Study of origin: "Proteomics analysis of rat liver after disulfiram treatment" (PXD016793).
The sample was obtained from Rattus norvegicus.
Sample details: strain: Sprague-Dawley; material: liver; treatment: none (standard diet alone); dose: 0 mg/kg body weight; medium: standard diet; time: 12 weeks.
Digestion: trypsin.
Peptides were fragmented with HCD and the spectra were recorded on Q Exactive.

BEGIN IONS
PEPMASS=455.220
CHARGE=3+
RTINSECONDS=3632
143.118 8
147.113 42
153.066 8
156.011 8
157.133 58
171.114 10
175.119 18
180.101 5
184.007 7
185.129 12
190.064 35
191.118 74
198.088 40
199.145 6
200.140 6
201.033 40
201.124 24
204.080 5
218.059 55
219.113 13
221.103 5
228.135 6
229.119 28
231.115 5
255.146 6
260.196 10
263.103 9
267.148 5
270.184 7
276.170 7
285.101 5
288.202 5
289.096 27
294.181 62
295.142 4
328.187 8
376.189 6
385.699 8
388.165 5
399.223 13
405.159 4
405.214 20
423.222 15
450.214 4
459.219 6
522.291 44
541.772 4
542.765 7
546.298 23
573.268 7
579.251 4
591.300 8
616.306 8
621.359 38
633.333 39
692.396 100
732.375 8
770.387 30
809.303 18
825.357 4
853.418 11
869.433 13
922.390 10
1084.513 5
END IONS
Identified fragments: 175.119 -> y1 +R | 288.202 -> y2 +I | 546.298 -> y5 +GNS | 633.333 -> y6 +S | 770.387 -> y7 +H | 385.699 -> y7++ | 459.219 -> y8++ +M(ox) | 573.268 -> y10++ +DL | 219.113 -> b2 +AF | 616.306 -> y6-NH3 | 450.214 -> y8-H2O++ | 191.118 -> a2 | 376.189 -> internal-FDL
Candidate sequences:
1. AFDLM(ox)HSGNSIR: almost certain, 99%
Modifications: oxidation on M5
Elemental formula: C57H90N18O19S
Explained intensity: 21%
Source protein: Alcohol dehydrogenase class-3 (Adh5, P12711)
Protein positions: 358-369
Protein's organism: Rattus norvegicus
Measured neutral mass: 1362.638 Da
Another precursor seems to contribute: GC(cam)AVVEFK (2+), giving 147.113 -> y1 | 218.059 -> b2 | 289.096 -> b3 | 294.181 -> y2 | 388.165 -> b4 | 423.222 -> y3 | 522.291 -> y4 | 621.359 -> y5 | 692.396 -> y6